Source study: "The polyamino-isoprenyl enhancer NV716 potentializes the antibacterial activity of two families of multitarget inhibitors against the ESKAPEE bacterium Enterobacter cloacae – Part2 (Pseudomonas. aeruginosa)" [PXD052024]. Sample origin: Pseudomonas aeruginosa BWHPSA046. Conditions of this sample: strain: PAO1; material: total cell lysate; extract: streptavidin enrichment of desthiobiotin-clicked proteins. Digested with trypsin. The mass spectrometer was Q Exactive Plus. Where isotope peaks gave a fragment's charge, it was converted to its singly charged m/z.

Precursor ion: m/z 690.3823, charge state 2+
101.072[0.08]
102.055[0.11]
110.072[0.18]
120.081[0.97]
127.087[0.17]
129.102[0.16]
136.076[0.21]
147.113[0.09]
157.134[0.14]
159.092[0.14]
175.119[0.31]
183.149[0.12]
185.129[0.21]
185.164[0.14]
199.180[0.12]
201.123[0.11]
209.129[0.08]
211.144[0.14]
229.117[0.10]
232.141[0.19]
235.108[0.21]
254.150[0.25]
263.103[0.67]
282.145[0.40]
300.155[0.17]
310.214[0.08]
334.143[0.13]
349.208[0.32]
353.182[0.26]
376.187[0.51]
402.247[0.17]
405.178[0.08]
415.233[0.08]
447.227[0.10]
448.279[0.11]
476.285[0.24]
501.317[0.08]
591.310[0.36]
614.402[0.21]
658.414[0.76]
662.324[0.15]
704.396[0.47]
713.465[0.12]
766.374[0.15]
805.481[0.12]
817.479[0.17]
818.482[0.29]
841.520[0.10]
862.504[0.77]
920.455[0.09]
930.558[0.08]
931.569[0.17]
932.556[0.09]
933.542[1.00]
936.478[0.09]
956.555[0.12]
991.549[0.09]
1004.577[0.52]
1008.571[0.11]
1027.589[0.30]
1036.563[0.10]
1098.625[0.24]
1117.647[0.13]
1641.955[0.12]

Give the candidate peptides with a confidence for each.
FDLAAGFPLVTTK
Certainty: high, 99%

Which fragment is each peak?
{"120.081": "immonium F", "129.102": "y1-H2O", "147.113": "y1", "157.134": "internal LA-CO", "183.149": "internal PL-CO", "185.129": "internal LA", "201.123": "internal VT", "211.144": "internal PL", "229.117": "internal DL", "235.108": "a2", "263.103": "b2", "300.155": "internal DLA", "310.214": "internal PLV", "349.208": "y3", "376.187": "b3", "415.233": "internal GFPL", "447.227": "b4", "448.279": "y4", "658.414": "y6", "805.481": "y7", "862.504": "y8", "933.542": "y9", "1004.577": "y10"}

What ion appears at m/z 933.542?
m/z 933.542 = y9; the last 9 residues (AGFPLVTTK), charge 1+.

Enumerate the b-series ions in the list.
b2, b3 and b4.

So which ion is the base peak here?
m/z 933.542 = y9; the last 9 residues (AGFPLVTTK), charge 1+.

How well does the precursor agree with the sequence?
Against the calculated m/z of 690.3821, the error is +0.3 ppm.